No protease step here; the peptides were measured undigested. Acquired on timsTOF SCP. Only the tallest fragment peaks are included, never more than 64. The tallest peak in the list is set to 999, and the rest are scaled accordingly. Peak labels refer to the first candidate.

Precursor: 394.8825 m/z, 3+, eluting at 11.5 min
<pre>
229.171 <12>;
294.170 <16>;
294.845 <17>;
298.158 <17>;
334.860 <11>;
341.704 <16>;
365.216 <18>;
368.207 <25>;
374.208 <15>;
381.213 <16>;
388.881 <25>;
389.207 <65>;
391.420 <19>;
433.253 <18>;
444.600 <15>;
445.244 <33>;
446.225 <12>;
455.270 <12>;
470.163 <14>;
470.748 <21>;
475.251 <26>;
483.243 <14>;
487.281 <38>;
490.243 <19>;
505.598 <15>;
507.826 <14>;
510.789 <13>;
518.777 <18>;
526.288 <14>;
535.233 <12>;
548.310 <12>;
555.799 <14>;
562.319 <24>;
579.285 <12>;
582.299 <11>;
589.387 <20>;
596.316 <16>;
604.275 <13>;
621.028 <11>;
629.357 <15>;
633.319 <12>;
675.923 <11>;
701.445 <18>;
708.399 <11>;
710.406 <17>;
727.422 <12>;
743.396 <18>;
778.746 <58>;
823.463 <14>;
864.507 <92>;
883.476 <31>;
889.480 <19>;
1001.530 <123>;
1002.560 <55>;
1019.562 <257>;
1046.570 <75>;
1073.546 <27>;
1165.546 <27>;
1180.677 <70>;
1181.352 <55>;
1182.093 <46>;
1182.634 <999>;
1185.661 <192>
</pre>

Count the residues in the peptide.
The peptide has 9 residues.

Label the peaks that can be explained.
475.251 -> y3, 368.207 -> y5^2, 889.480 -> y7, 445.244 -> y7^2, 294.170 -> b2, 298.158 -> b5^2, 708.399 -> b6, 864.507 -> b7, 374.208 -> b3-NH3, 388.881 -> precursor-H2O^3, 389.207 -> precursor-NH3^3, 1182.634 -> precursor

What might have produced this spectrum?
HRPGFLRHY (prob. 0.99)

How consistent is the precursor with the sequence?
We calculate m/z 394.8808, so the error is +4.2 ppm.